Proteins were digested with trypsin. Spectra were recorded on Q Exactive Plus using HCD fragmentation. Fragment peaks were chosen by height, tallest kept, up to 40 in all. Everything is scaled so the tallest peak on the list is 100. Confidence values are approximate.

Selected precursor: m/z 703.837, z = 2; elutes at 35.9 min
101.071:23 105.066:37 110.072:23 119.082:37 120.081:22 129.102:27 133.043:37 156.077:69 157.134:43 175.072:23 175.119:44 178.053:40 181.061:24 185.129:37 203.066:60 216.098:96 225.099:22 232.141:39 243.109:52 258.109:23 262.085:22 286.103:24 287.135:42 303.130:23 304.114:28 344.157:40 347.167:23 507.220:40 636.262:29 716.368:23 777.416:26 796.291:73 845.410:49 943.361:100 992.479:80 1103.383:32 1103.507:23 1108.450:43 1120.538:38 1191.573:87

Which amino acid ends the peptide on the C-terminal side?
R (arginine).

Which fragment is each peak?
m/z 175.119: y1 +R
m/z 232.141: y2 +G
m/z 347.167: y3 +D
m/z 716.368: y6 +QLQ
m/z 845.410: y7 +E
m/z 992.479: y8 +F
m/z 1120.538: y9 +Q
m/z 1191.573: y10 +A
m/z 216.098: b2 +SQ
m/z 287.135: b3 +A
m/z 1103.507: y9-NH3
m/z 101.071: imm. Q
m/z 120.081: imm. F

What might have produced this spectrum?
  SQAQFEQLQDGR, confident